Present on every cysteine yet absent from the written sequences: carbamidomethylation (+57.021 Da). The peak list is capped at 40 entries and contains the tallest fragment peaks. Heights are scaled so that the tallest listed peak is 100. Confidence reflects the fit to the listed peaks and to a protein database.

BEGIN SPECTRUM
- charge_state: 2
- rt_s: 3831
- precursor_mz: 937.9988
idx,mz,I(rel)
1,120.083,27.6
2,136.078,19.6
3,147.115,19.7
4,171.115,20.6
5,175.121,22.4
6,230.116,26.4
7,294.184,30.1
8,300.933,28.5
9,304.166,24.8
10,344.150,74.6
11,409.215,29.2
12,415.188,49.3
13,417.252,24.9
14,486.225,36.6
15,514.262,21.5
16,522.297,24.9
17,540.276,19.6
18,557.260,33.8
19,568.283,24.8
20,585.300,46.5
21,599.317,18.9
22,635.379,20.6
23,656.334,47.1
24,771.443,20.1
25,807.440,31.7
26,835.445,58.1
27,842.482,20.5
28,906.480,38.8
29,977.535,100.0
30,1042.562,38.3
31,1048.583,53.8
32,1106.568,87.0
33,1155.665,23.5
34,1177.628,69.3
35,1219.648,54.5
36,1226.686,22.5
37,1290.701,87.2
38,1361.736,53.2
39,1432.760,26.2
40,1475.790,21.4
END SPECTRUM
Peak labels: 175.121 (y1 +R); 304.166 (y2 +E); 417.252 (y3 +I); 835.445 (y7); 906.480 (y8 +A); 1106.568 (y10 +EA); 1219.648 (y11 +I); 1290.701 (y12 +A); 1361.736 (y13 +A); 1432.760 (y14 +A); 344.150 (b3 +VDE); 514.262 (b5 +VA); 585.300 (b6 +A); 656.334 (b7 +A); 771.443 (y7-64); 842.482 (y8-64); 1042.562 (y10-64); 1226.686 (y12-64); 415.188 (DEVA internal)
Suggested sequence: VDEVAAAIEAAGM(ox)TIIER (high)
Mods: oxidation on M13; Chemical formula: C79H135N21O29S; Explained intensity: 55%; Organism: Brochothrix thermosphacta; Precursor neutral mass: 1873.983 Da; Residues whose order the peaks leave open: V1-E3, E9-A10, G12-I15

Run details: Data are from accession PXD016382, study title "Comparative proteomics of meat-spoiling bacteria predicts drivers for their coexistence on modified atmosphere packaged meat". Recorded for this sample: material: bacterial cells; medium: meat simulation medium; time: exponential growth phase. The proteins were cleaved with trypsin. Measured on Q Exactive HF-X (HCD).